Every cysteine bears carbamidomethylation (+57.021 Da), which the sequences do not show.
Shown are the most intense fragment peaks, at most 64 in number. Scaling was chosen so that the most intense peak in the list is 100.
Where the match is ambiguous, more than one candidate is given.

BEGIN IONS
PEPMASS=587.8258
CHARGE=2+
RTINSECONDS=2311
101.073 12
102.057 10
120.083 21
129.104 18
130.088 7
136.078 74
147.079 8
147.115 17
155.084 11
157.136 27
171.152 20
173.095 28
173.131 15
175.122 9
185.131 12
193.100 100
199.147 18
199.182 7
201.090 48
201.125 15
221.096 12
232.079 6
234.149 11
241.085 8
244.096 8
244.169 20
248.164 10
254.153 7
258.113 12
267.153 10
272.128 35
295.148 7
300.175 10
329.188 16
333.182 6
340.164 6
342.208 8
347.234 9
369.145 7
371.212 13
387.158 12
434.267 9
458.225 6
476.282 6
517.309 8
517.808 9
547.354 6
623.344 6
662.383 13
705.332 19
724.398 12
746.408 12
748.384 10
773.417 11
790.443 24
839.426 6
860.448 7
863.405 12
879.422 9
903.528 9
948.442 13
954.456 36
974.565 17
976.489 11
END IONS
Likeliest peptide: AEAIQDITVSK (99%)
Formula: C50H87N13O19 | Share of listed intensity explained: 28% | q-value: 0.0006 | Residues whose order the peaks leave open: A1-E2, T8-V9
Marked peaks: 101.073 [imm. Q], 102.057 [imm. E], 129.104 [y1-H2O], 130.088 [y1-NH3], 147.115 [y1], 173.095 [a2], 201.090 [b2], 234.149 [y2], 272.128 [b3], 434.267 [y4], 547.354 [y5], 662.383 [y6], 773.417 [y7-NH3], 790.443 [y7], 903.528 [y8], 974.565 [y9]

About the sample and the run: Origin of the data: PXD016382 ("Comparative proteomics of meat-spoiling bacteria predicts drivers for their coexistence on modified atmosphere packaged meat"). Sample conditions: material: bacterial cells; medium: meat simulation medium; time: exponential growth phase. Peptides were generated by digestion with trypsin. Data were collected with HCD fragmentation on Q Exactive HF-X.